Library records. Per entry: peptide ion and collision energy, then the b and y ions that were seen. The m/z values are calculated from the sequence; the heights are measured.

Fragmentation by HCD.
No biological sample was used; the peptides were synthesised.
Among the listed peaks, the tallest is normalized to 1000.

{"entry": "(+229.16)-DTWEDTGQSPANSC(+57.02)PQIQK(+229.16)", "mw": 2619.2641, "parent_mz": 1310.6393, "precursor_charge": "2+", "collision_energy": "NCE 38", "peaks": [[345.197, 520, "b1"], [376.276, 630, "y1"], [446.245, 420, "b2"], [504.334, 740, "y2"], [617.418, 390, "y3"], [632.324, 290, "b3"], [745.477, 50, "y4"], [761.367, 380, "b4"], [842.530, 1000, "y5"], [876.394, 930, "b5"], [977.441, 170, "b6"], [1002.560, 180, "y6"], [1034.463, 160, "b7"], [1089.592, 150, "y7"], [1162.521, 310, "b8"], [1203.635, 90, "y8"], [1249.553, 230, "b9"], [1274.672, 20, "y9"], [1346.606, 10, "b10"], [1371.725, 160, "y10"], [1417.643, 40, "b11"], [1458.757, 60, "y11"], [1531.686, 30, "b12"], [1643.837, 20, "y13"]]}

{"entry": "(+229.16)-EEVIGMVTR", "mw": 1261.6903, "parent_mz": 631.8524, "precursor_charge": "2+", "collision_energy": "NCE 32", "peaks": [[175.119, 857, "y1"], [359.213, 428, "b1"], [488.255, 571, "b2"], [563.297, 286, "y5"], [587.324, 571, "b3"], [676.381, 286, "y6"], [700.408, 428, "b4"], [757.429, 857, "b5"], [775.449, 428, "y7"], [888.470, 1000, "b6"], [904.492, 571, "y8"], [987.538, 571, "b7"], [1088.586, 286, "b8"]]}

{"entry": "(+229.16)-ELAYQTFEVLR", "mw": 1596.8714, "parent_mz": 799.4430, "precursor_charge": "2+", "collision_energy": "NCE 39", "peaks": [[175.119, 730, "y1"], [288.203, 110, "y2"], [359.213, 1000, "b1"], [387.271, 280, "y3"], [472.297, 450, "b2"], [516.314, 80, "y4"], [543.334, 660, "b3"], [663.382, 90, "y5"], [706.397, 340, "b4"], [764.430, 110, "y6"], [834.456, 360, "b5"], [892.489, 110, "y7"], [935.504, 250, "b6"], [1055.552, 190, "y8"], [1082.572, 80, "b7"], [1126.589, 230, "y9"], [1211.615, 210, "b8"], [1239.673, 200, "y10"]]}